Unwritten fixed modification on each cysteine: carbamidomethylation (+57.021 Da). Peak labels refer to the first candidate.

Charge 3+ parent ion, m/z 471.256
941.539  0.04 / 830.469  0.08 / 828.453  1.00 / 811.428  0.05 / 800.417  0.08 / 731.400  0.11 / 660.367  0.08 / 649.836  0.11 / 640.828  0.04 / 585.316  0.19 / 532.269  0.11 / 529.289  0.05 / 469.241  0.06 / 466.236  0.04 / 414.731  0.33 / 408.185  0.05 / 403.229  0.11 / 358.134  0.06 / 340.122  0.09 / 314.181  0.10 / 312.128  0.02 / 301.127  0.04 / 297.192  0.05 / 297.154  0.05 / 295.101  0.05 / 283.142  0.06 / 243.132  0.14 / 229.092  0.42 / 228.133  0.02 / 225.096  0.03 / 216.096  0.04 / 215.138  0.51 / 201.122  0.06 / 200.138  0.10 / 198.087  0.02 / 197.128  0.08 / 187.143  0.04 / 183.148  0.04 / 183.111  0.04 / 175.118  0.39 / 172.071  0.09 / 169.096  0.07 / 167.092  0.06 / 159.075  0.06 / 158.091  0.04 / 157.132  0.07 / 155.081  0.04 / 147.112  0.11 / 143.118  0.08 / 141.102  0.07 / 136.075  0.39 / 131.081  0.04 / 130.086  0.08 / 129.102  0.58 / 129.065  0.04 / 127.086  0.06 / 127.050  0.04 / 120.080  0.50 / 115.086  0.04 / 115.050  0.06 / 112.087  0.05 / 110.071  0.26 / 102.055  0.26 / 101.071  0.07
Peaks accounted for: 175.118: y1, 403.229: y3, 532.269: y4, 660.367: y5, 731.400: y6, 828.453: y7, 414.731: y7^2, 941.539: y8, 585.316: y11^2, 649.836: y12^2, 243.132: b2, 158.091: y1-NH3, 811.428: y7-NH3, 640.828: y12-H2O^2, 215.138: a2, 229.092: int. GGN, 297.192: int. PAK, 358.134: int. EGGN, 102.055: E immonium, 112.087: R-NH3 immonium
Candidates:
  LEGGNLPAKEVER: 0.99
Elemental formula: C60H102N18O21
Calculated mass: 1410.7467 Da
Backbone bonds with an ion: 9 of 12
From protein: valine--tRNA ligase (PTTT1_LOCUS4099, A0A8J9T5C2)
Location: 128-140
Organism: Phaeodactylum tricornutum
Measured neutral mass: 1410.746 Da

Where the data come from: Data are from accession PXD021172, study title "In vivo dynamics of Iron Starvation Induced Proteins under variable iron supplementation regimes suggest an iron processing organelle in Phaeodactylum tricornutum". Taxon: Phaeodactylum tricornutum. Conditions of this sample: material: cells. The proteins had been digested by trypsin. Data were collected on Q Exactive Plus.